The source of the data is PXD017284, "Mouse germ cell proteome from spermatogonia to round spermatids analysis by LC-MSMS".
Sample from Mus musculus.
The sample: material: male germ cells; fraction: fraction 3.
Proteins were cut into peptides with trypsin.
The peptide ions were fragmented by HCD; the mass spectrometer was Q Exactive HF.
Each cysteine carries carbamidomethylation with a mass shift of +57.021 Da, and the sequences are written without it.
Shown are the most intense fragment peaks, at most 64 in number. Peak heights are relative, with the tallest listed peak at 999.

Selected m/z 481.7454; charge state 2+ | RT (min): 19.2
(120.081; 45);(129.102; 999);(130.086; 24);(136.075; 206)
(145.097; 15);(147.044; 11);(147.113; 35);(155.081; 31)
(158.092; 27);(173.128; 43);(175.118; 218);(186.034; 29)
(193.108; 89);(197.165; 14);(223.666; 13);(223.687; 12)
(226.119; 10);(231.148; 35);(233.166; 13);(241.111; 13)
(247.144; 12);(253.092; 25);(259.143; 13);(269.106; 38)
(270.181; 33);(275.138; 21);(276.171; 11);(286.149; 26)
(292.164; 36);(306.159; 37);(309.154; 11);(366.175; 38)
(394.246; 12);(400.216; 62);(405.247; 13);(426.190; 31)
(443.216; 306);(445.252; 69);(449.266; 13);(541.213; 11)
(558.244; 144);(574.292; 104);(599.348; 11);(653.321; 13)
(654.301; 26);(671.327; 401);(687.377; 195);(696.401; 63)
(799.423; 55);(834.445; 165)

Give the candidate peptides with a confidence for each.
YKLDHMR
Assignment confidence: almost certain, 99%

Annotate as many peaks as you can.
136.075 = Y immonium, 158.092 = y1-NH3, 175.118 = y1, 241.111 = internal HM-CO, 253.092 = internal DH, 269.106 = internal HM, 275.138 = b2-NH3, 292.164 = b2, 306.159 = y2, 366.175 = internal LDH, 400.216 = y6^2+, 405.247 = b3, 426.190 = y3-NH3, 443.216 = y3, 541.213 = y4-NH3, 558.244 = y4, 653.321 = y5-H2O, 654.301 = y5-NH3, 671.327 = y5, 799.423 = y6
Likely interfering peptide: KFIEAAQR (2+), giving 276.171 = b2, 445.252 = y4, 574.292 = y5, 687.377 = y6, 834.445 = y7